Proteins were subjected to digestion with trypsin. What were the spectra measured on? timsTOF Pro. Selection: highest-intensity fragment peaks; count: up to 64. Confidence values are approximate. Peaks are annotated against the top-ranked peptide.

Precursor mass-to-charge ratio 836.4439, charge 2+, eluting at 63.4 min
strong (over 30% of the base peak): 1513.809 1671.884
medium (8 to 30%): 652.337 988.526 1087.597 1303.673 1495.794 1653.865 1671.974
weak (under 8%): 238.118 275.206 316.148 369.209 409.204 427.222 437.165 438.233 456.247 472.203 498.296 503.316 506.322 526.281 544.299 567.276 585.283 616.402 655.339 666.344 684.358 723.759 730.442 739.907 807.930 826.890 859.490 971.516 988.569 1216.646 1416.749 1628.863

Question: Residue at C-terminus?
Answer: Lysine, K.

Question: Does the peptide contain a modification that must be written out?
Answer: No reportable modification.

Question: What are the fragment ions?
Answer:
275.206: y_2
503.316: y_4
616.402: y_5
730.442: y_6
859.490: y_7
988.526: y_8
1087.597: y_9
544.299: y_9++
1216.646: y_10
1303.673: y_11
652.337: y_11++
1416.749: y_12
1513.809: y_13
807.930: y_14++
369.209: b_4
456.247: b_5
585.283: b_6
684.358: b_7
971.516: y_8-NH3
1495.794: y_13-H2O
238.118: b_3-H2O
438.233: b_5-H2O
567.276: b_6-H2O
666.344: b_7-H2O
1671.884: p
316.148: int SEV
472.203: int VEEN
526.281: int PLSEV

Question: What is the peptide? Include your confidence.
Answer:
1. GTPLSEVEENLDLKK, probability 99%

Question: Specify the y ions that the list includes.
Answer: y2, y4, y5, y6, y7, y8, y9, y10, y11, y12, y13 and y14.